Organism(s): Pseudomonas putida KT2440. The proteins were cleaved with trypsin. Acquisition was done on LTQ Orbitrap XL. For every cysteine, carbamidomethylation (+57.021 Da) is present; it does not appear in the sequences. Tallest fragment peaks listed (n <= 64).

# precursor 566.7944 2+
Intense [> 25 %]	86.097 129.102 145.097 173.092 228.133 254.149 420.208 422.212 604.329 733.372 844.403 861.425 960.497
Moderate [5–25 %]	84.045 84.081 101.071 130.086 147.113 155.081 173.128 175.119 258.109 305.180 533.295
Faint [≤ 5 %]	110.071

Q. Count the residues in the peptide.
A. Its length is 11 residues.

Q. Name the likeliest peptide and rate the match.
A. ATVQEAIDSAK
P(correct): 0.99

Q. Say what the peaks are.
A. 147.11: y1, 305.18: y3, 420.21: y4, 533.30: y5, 604.33: y6, 733.37: y7, 861.43: y8, 960.50: y9, 173.09: b2, 129.10: y1-H2O, 130.09: y1-NH3, 844.40: y8-NH3, 422.21: y8-H2O++, 155.08: b2-H2O, 254.15: b3-H2O, 145.10: a2, 228.13: VQ internal, 258.11: QE internal, 84.05: immonium E-H2O, 84.08: immonium K-NH3, 86.10: immonium L/I, 101.07: immonium Q

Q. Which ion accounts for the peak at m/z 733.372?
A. That peak, m/z 733.372, is y7: the last 7 residues (EAIDSAK), charge 1+.